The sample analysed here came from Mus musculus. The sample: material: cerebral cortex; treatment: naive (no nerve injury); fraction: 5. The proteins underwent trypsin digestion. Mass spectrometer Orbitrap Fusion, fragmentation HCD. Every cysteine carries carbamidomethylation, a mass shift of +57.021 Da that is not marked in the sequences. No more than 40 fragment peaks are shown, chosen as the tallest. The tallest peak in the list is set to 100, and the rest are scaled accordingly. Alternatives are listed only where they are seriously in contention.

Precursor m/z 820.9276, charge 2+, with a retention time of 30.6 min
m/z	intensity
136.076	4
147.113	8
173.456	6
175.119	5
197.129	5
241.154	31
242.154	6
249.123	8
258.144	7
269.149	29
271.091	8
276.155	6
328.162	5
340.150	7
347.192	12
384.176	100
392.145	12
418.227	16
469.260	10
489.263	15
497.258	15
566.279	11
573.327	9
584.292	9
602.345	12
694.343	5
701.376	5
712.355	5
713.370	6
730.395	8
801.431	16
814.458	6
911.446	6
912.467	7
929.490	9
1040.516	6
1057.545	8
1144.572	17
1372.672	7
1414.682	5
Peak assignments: 147.113 (y1+), 241.154 (a2+), 258.144 (y2-H2O+), 269.149 (b2+), 276.155 (y2+), 328.162 (internal QQA), 347.192 (y3+), 384.176 (b3+), 418.227 (y4+), 489.263 (y5+), 497.258 (b4+), 566.279 (b5-H2O+), 584.292 (b5+), 602.345 (y6+), 694.343 (b6-H2O+), 712.355 (b6+), 713.370 (y7-NH3+), 801.431 (y8+), 911.446 (b8+), 912.467 (y9-NH3+), 929.490 (y9+), 1057.545 (y10+)
Suggested sequence: [+26.0157]-IEDLSQQAQLAAAEK
Match confidence: 90%
Mods: an acetaldehyde adduct on the N-terminus; Calculated monoisotopic mass: 1639.8417 Da; Intensity explained: 72%; Bonds covered: 13 of 14; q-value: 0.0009; Source protein: Nascent polypeptide-associated complex subunit alpha (Naca, Q60817); Protein's organism: Mus musculus; Order not fixed by the main ion series: I1-E2